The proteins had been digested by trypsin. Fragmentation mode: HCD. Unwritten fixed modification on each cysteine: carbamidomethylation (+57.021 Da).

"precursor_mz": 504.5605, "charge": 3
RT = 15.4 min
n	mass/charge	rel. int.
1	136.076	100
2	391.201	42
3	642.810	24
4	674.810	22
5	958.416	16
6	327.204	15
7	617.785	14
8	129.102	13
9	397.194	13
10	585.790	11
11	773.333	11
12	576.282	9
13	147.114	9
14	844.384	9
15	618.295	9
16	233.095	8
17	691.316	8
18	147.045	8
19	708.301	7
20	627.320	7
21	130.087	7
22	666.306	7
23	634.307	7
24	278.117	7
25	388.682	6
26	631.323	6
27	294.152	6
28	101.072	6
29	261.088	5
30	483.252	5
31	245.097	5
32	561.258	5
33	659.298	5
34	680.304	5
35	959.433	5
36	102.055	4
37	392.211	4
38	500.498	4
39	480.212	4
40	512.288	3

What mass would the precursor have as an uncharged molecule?
Applying (m/z − 1.00728) × 3 yields 1510.660 Da.

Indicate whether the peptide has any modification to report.
Yes, record oxidation on M11.

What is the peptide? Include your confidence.
1. YNNRCLDGQPM[+15.9949]K: very strong, 99%

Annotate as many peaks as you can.
147.114,y1
294.152,y2
391.201,y3
576.282,y5
691.316,y6
617.785,y10++
674.810,y11++
278.117,b2
708.301,b5
561.258,b9++
129.102,y1-H2O
130.087,y1-NH3
327.204,y3-CH4SO
512.288,y5-CH4SO
585.790,y10-CH4SO++
642.810,y11-CH4SO++
666.306,y11-NH3++
261.088,b2-NH3
680.304,a5
245.097,PM[+15.9949] internal
101.072,immonium Q
136.076,immonium Y

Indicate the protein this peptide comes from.
Polymerase delta-interacting protein 3 (POLDIP3, Q9BY77), residues 334 to 345.